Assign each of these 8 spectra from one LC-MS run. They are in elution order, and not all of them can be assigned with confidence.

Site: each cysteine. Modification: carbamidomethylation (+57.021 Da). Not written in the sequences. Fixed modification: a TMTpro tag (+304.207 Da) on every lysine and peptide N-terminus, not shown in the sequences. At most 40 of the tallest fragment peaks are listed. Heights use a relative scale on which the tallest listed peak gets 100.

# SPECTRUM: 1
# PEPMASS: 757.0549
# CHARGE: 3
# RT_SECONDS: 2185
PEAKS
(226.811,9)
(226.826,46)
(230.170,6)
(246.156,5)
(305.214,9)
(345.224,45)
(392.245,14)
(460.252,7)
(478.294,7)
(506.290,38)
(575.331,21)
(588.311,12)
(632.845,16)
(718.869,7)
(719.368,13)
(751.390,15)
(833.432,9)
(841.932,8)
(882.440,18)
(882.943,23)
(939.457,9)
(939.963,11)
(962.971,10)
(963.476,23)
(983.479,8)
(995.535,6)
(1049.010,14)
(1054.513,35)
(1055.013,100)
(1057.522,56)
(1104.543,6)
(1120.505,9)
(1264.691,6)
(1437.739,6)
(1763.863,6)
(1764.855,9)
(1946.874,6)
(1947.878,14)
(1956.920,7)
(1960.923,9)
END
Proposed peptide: SNPTEGDDKEQDVAR (almost certain)
PTMs: only the fixed ones | Chemical formula: C81[13C]14H155N23[15N]4O36 | Explained intensity: 46% | Backbone bonds with an ion: 9 of 14 | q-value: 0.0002 | From protein: Uncharacterized protein (Bd1829, Q6MM19) | Taxon: Bdellovibrio bacteriovorus
Peaks accounted for:
345.224,y3
506.290,b2
882.943,y13++ 13C
963.476,b12++ 13C
575.331,y7++
882.440,y13++
632.845,y8++
392.245,b1
588.311,y5
939.963,y14++ 13C
962.971,b12++
1120.505,b8
1764.855,y13 13C
833.432,b5
305.214,tag ion
939.457,y14++
460.252,y4
718.869,y10++
478.294,a2
1763.863,y13
1264.691,y8
246.156,y2

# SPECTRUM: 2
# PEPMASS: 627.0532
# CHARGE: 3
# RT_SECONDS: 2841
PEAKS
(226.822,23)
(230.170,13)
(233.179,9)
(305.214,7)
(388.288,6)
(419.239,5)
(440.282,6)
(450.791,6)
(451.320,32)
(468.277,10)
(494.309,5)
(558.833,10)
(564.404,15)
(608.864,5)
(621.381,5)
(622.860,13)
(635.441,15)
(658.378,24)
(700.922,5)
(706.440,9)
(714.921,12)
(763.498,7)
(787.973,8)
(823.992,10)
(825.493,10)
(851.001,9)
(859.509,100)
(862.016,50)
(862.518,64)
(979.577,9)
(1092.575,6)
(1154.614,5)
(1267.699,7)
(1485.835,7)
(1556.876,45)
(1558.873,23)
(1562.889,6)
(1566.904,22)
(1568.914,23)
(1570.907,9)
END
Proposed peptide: YKSEQAIK (almost certain)
PTMs: only the fixed ones | Chemical formula: C67[13C]21H146N14[15N]6O23 | Explained intensity: 28% | Backbone bonds with an ion: 7 of 7 | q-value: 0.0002 | From protein: Ribosome-binding ATPase YchF (ychF, Q6MJR2) | Taxon: Bdellovibrio bacteriovorus
Peaks accounted for:
451.320,y1
658.378,b6++
564.404,y2
635.441,y3
622.860,b5++
714.921,b7++
468.277,b1
558.833,b4++
706.440,y7++
979.577,y6
305.214,tag ion
763.498,y4
450.791,b2++
440.282,a1
621.381,p-NH3+++
494.309,b3++

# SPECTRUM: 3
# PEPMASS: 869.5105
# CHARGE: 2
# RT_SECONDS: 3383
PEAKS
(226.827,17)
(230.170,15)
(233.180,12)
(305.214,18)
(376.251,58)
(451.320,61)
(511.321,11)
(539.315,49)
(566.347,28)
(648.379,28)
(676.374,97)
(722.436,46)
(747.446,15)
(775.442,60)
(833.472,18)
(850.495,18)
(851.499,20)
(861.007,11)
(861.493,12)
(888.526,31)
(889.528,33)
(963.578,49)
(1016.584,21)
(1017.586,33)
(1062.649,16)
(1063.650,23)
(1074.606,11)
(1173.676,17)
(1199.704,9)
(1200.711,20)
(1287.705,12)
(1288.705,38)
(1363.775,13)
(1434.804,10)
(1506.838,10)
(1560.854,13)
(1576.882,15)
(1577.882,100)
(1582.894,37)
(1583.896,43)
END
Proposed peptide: AYHVLQGVDK (almost certain)
PTMs: only the fixed ones | Chemical formula: C67[13C]14H130N16[15N]4O21 | Explained intensity: 59% | Backbone bonds with an ion: 8 of 9 | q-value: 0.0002 | From protein: NADH-quinone oxidoreductase subunit B (nuoB, Q6MIR4) | Taxon: Bdellovibrio bacteriovorus
Peaks accounted for:
676.374,b3
451.320,y1
775.442,b4
376.251,b1
539.315,b2
963.578,y6
722.436,y4
889.528,b5 13C
888.526,b5
648.379,a3
566.347,y2
1016.584,b6
833.472,y5-NH3
850.495,y5
305.214,tag ion
1062.649,y7
747.446,a4
1287.705,b9
511.321,a2
1199.704,y8

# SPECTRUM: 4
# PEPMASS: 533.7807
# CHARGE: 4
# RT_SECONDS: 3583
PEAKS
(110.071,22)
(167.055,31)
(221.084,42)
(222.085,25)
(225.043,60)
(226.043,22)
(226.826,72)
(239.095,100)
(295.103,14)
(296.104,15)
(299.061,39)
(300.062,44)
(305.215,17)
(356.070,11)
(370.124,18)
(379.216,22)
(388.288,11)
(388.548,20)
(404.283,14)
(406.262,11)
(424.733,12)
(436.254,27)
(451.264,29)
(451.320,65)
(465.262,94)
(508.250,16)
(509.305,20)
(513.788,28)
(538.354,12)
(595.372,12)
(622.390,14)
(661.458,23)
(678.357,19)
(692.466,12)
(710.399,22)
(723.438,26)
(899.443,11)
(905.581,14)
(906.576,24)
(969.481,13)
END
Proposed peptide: RYGTFPHAGYGLGFER (highly likely)
PTMs: only the fixed ones | Chemical formula: C93[13C]7H143N25[15N]2O25 | Explained intensity: 21% | Backbone bonds with an ion: 5 of 15 | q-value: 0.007 | From protein: Asparagine--tRNA ligase (asnS, Q6MP15) | Taxon: Bdellovibrio bacteriovorus
Peaks accounted for:
465.262,b5++
513.788,b6++
110.071,immonium H
388.548,b7+++
678.357,y6
305.215,tag ion
508.250,y4
969.481,y9

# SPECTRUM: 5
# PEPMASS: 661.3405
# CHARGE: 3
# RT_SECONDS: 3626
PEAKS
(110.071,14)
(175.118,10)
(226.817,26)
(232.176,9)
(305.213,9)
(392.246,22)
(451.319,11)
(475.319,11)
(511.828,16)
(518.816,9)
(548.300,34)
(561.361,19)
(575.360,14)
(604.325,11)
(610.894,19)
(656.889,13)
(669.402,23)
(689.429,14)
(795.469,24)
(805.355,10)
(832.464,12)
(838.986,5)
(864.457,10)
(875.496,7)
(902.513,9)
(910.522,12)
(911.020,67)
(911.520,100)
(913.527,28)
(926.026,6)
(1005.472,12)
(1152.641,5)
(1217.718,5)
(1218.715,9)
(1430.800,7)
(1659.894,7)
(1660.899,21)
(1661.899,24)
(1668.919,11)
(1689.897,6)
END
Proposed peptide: GIMGSNISIQYDSHR (highly likely)
PTMs: only the fixed ones | Chemical formula: C78[13C]7H137N23[15N]2O27S | Explained intensity: 11% | Backbone bonds with an ion: 5 of 14 | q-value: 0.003 | From protein: Probable UDP-glucose 4-epimerase (Bd1678, Q6MMF5) | Taxon: Bdellovibrio bacteriovorus
Peaks accounted for:
110.071,immonium H
1005.472,y8
475.319,b2
175.118,y1
864.457,b6
805.355,y6
305.213,tag ion

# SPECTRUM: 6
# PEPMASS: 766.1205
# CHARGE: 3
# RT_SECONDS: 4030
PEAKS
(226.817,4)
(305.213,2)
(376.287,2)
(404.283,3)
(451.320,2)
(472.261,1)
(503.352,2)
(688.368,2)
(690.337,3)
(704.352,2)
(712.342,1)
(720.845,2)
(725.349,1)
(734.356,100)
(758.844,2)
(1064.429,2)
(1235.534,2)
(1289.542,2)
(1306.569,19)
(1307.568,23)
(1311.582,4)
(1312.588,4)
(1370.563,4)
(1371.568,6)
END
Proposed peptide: DKPWAPTGIDGVK (about even)
Peaks accounted for:
451.320,y1
305.213,tag ion

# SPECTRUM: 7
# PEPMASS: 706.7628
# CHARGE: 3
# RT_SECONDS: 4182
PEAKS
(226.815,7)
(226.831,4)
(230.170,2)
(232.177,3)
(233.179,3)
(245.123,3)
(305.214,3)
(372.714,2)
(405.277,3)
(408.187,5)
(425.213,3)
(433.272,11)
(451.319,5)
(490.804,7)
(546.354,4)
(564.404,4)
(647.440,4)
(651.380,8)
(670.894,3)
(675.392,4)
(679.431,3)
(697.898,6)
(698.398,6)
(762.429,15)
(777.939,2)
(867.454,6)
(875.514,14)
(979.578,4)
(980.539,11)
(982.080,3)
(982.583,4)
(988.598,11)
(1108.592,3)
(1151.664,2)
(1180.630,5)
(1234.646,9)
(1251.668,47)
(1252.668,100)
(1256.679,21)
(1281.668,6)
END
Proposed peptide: KQDVFNVDLK (highly likely)
PTMs: only the fixed ones | Chemical formula: C78[13C]21H163N17[15N]6O26 | Explained intensity: 12% | Backbone bonds with an ion: 5 of 9 | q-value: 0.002 | From protein: Two-component response regulator (Bd2402, Q6MKI8) | Taxon: Bdellovibrio bacteriovorus
Peaks accounted for:
875.514,y5-NH3
490.804,b3++
451.319,y1
564.404,y2
670.894,b6++
679.431,y3
305.214,tag ion
777.939,b8++
Likely interfering peptide: QLSELIYSR, charge 2, m/z 706.91; its peaks: y3 425.213, b2 546.354, y5 651.380, b4 762.429, y7 867.454, y8 980.539, b6 988.598, b7 1151.664

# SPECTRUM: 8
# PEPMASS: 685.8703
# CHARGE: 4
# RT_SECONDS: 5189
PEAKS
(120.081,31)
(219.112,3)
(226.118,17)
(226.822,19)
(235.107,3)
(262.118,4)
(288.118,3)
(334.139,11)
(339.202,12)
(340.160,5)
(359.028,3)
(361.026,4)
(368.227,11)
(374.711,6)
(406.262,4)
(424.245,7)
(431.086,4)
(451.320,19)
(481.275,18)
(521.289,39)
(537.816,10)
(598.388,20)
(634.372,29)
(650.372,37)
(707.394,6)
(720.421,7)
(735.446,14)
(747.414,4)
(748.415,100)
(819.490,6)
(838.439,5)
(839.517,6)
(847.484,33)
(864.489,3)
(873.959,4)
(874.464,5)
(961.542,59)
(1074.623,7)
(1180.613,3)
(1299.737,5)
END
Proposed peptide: TDLNVFADFNPQLPEHFK (almost certain)
PTMs: only the fixed ones | Chemical formula: C115[13C]14H192N26[15N]4O35 | Explained intensity: 90% | Backbone bonds with an ion: 16 of 17 | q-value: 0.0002 | From protein: Carbohydrate kinase, PfkB family (pfkB, Q6MPV6) | Taxon: Bdellovibrio bacteriovorus
Peaks accounted for:
748.415,b4
961.542,y5
521.289,b2
650.372,y8++
847.484,b5
120.081,immonium F
634.372,b3
598.388,y2
451.320,y1
481.275,y5++
226.118,int(PQ)
735.446,y3
339.202,int(PQL)
334.139,int(FAD)
368.227,y3++
537.816,y6++
720.421,a4
1074.623,y6
819.490,a5
707.394,y9++
1299.737,y8
874.464,y12++ 13C
838.439,y11++
340.160,int(NPQ)
406.262,b1
262.118,int(FN)
873.959,y12++
864.489,y4
219.112,int(FA)
1180.613,b8

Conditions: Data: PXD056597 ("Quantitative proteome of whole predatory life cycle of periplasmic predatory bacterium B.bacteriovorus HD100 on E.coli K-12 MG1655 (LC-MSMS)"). In terms of species, the sample is from Bdellovibrio bacteriovorus HD100. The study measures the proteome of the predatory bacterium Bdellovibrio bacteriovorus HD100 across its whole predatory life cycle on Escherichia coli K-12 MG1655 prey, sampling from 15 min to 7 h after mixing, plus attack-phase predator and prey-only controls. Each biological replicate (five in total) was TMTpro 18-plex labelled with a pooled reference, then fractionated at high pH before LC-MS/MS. Sample details: strain: HD100 and K-12 MG1655; material: cell pellet; genotype: wild type; medium: Ca/HEPES buffer. The protease here was trypsin. Data acquired on Orbitrap Fusion Lumos.